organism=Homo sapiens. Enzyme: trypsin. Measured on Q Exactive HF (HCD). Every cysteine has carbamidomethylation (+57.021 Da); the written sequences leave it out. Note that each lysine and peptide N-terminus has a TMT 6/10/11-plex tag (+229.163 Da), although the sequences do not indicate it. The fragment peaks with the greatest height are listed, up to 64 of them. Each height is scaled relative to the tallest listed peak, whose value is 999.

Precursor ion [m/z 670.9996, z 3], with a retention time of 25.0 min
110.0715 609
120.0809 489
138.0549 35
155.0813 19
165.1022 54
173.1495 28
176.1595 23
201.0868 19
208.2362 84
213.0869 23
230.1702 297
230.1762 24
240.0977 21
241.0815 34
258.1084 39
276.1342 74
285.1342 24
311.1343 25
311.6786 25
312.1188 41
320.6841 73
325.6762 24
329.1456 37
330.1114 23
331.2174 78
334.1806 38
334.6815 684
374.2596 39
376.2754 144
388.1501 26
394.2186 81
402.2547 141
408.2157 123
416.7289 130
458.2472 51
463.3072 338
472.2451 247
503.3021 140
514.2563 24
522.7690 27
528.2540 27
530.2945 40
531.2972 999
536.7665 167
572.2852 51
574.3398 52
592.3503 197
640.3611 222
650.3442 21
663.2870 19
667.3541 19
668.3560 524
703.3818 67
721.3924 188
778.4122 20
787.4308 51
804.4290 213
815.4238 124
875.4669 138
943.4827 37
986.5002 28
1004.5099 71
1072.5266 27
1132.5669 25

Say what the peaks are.
376.28 (y1), 463.31 (y2), 592.35 (y3), 721.39 (y4), 331.22 (b1), 402.25 (b2), 531.30 (b3), 668.36 (b4), 334.68 (b4²⁺), 815.42 (b5), 408.22 (b5²⁺), 943.48 (b6), 472.25 (b6²⁺), 1072.53 (b7), 536.77 (b7²⁺), 572.29 (b8²⁺), 574.34 (y3-H2O), 703.38 (y4-H2O), 804.43 (y5-CH4SO), 875.47 (y6-CH4SO), 1004.51 (y7-CH4SO), 1132.57 (y8-CH4SO), 650.34 (b4-H2O), 325.68 (b4-H2O²⁺), 528.25 (b7-NH3²⁺), 374.26 (a2), 503.30 (a3), 640.36 (a4), 787.43 (a5), 201.09 (AE internal), 240.10 (QE-H2O internal), 258.11 (QE internal), 276.13 (FQ internal), 285.13 (HF internal), 311.13 (QEA-H2O internal), 329.15 (QEA internal), 110.07 (immonium H), 120.08 (immonium F), 230.17 (cleaved tag)

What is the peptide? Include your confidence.
TAEHFQEAM[+15.9949]EESK (confidence 99%)